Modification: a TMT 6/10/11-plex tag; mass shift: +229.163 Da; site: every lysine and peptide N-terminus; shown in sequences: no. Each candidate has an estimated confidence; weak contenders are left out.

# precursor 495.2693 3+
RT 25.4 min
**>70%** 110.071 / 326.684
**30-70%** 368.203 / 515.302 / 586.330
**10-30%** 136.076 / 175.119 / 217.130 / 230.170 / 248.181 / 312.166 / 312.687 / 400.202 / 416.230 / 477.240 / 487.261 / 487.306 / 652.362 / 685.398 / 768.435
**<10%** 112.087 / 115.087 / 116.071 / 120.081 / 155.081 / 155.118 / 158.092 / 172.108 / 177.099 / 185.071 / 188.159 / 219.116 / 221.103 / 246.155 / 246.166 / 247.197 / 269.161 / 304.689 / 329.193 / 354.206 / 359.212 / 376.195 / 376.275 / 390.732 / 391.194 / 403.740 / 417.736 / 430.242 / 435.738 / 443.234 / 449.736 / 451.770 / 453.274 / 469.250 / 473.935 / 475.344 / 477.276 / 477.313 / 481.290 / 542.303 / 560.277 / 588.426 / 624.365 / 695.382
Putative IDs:
#1 Q(+0.98)GVHM(+15.99)VVGTPGR [99%]
PTMs: deamidation on Q1 and oxidation on M5; Calculated mass: 1482.7816 Da; Error: +3.0 ppm; Share of listed intensity explained: 68%; Bonds covered: 10 of 11; From protein: RNA helicase (Q2PZH3); Residues: 140-151; Taxon: Plasmodium falciparum; Precursor neutral mass: 1482.786 Da; Residues whose order the peaks leave open: P10-G11
Explained peaks: 175.119 -> y(1) +R, 329.193 -> y(3) +PG, 430.242 -> y(4) +T, 487.261 -> y(5) +G, 586.330 -> y(6) +V, 685.398 -> y(7) +V, 359.212 -> b(1) +Q(+0.98), 416.230 -> b(2) +G, 515.302 -> b(3) +V, 652.362 -> b(4) +H, 326.684 -> b(4)²⁺, 400.202 -> b(5)²⁺ +M(+15.99), 449.736 -> b(6)²⁺ +V, 158.092 -> y(1)-NH3, 312.166 -> y(3)-NH3, 469.250 -> y(5)-H2O, 768.435 -> y(8)-CH4SO, 391.194 -> b(5)-H2O²⁺, 487.306 -> a(3), 624.365 -> a(4), 473.935 -> precursor-CH4SO³⁺, 155.081 -> PG internal, 110.071 -> Imm-H, 112.087 -> Imm-R-NH3, 230.170 -> cleaved tag

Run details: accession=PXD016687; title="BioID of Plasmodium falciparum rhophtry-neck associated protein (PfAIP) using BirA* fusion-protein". Derived from Plasmodium falciparum. Schizont-stage infected erythrocytes purified, lysed; streptavidin pull-down of biotinylated proteins, on-bead trypsin digestion, TMT6plex labelling and pooling; nanoLC C18 (HSS T3), Q Exactive Plus, positive DDA. Sample details: material: schizont-infected erythrocytes; genotype: PfAIP-2xFKBP-GFP with mCherry-FRB-BirA* ligase; extract: streptavidin enrichment of biotinylated proteins; method: TMT labelling, nanoLC-MS/MS Q Exactive Plus, positive DDA; mixed samples: rapalog-treated and untreated. Peptides were produced with trypsin as the protease.